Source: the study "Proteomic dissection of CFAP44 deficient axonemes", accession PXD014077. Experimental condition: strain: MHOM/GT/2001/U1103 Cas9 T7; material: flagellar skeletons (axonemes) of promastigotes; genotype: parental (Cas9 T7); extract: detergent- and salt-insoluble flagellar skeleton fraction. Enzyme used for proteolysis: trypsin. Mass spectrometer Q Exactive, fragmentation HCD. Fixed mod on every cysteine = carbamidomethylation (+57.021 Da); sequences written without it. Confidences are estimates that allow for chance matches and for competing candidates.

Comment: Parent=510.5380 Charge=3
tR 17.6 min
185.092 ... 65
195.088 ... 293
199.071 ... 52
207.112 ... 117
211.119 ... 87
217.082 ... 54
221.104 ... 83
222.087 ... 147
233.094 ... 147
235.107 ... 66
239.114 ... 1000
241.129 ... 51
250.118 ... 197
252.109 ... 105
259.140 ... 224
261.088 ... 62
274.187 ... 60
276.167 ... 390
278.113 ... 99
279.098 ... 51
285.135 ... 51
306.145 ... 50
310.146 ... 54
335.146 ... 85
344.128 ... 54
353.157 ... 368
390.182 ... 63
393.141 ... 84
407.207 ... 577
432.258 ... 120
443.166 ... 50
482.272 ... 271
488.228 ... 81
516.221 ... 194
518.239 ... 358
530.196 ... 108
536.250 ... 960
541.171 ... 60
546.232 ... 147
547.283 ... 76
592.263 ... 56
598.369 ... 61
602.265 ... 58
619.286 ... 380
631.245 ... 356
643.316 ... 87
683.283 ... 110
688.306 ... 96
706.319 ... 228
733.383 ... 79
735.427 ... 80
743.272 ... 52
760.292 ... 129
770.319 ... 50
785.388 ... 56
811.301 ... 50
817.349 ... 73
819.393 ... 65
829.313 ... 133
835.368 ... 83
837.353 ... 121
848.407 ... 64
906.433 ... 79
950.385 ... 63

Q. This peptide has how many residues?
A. Peptide length = 12 residues.

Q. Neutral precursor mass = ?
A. 1528.592 Da [(m/z − 1.00728) × 3].

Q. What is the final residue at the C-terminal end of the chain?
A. Arginine, R.

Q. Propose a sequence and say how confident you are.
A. THNYDESM(+15.99)EMTR, very high, 99%

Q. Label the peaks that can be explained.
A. 199.07 -> internal-ES-H2O, 211.12 -> a2, 217.08 -> internal-ES, 221.10 -> b2-H2O, 233.09 -> internal-MT, 239.11 -> b2, 250.12 -> internal-NY-CO, 252.11 -> internal-HN, 259.14 -> y2-NH3, 276.17 -> y2, 278.11 -> internal-NY, 279.10 -> internal-YD, 335.15 -> b3-H2O, 353.16 -> b3, 390.18 -> y3-NH3, 393.14 -> internal-NYD, 407.21 -> y3, 488.23 -> a4, 516.22 -> b4, 518.24 -> y4-H2O, 530.20 -> internal-HNYD, 536.25 -> y4, 619.29 -> y5-CH4SO, 631.25 -> b5, 683.28 -> y5, 706.32 -> y6-CH4SO, 760.29 -> b6, 770.32 -> y6, 829.31 -> b7-H2O, 950.39 -> y8-CH4SO

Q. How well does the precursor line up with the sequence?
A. Expected m/z 510.5380; deviation 0.0 ppm.

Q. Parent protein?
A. Trichohyalin-plectin-homology domain-containing protein (LMXM_36_4910, E9ATS5), residues 297 to 308.